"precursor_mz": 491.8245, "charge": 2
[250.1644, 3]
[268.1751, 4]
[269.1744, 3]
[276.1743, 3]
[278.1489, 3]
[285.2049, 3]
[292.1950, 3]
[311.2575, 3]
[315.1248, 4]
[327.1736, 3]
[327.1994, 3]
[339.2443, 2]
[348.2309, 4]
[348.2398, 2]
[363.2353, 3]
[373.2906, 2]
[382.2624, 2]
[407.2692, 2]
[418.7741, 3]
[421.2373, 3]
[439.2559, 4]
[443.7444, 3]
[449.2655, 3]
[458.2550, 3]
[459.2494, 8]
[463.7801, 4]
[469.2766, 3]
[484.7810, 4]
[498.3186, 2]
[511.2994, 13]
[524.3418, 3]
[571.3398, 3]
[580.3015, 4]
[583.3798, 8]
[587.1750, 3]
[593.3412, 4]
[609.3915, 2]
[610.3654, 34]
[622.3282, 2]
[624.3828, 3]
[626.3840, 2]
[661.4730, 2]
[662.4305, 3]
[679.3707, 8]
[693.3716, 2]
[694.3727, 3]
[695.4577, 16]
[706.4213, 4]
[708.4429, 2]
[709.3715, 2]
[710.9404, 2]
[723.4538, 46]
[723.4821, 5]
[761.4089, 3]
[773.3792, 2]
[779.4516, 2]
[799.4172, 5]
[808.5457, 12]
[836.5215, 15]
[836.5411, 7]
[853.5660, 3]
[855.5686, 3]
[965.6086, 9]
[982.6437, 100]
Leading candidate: KRPEVILK (very high)
PTMs: none
Calculated monoisotopic mass: 981.6335 Da
Cleavages seen: 6 of 7
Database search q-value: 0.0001
Protein match: Riboflavin biosynthesis protein RibD (ribD, Q57DY3)
Position in protein: 157-164
Precursor neutral mass: 981.634 Da
Marked peaks:
* 285.20 = b2
* 382.26 = b3
* 511.30 = b4
* 610.37 = b5
* 723.45 = b6
* 836.54 = b7
* 418.77 = b7++
* 583.38 = y5-H2O
* 292.20 = y5-H2O++
* 268.18 = b2-NH3
* 593.34 = b5-NH3
* 706.42 = b6-NH3
* 695.46 = a6
* 808.55 = a7
* 982.64 = prec
* 439.26 = internal PEVI

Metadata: The sample analysed here came from Brucella abortus. Cleaved with trypsin. Which instrument? timsTOF Pro.